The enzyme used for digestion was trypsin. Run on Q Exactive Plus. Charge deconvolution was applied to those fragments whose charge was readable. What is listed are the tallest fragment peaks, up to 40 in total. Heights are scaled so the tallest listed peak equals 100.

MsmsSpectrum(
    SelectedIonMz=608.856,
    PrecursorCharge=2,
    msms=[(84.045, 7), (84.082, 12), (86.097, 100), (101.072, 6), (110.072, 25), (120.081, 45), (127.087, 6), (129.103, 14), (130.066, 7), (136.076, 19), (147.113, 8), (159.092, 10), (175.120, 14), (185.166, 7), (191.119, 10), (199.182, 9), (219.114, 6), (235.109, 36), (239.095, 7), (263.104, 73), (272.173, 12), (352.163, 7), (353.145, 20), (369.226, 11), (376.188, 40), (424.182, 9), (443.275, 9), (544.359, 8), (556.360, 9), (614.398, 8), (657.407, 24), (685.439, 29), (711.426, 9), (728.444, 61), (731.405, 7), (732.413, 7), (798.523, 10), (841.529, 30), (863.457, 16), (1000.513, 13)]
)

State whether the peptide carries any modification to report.
Yes, record carbamylation on K8.

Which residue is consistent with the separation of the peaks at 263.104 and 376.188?
The gap equals 113.084 and corresponds to leucine or isoleucine (L/I), which has a residue mass of 113.084.

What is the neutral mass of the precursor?
1215.697 Da, obtained as 2 × (m/z − 1.00728).

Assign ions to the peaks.
175.120: y1 | 272.173: y2 | 443.275: y3 | 556.360: y4 | 657.407: y5 | 728.444: y6 | 841.529: y7 | 263.104: b2 | 376.188: b3 | 235.109: a2 | 86.097: imm(L/I) | 120.081: imm(F)

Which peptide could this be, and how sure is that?
DFLIATLK[Carbamyl]PR (0.90)

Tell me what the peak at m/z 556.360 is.
m/z 556.360, ion y4, the last 4 residues (LKPR), charge 1+.

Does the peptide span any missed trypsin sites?
There are none.

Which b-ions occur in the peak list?
b2 and b3.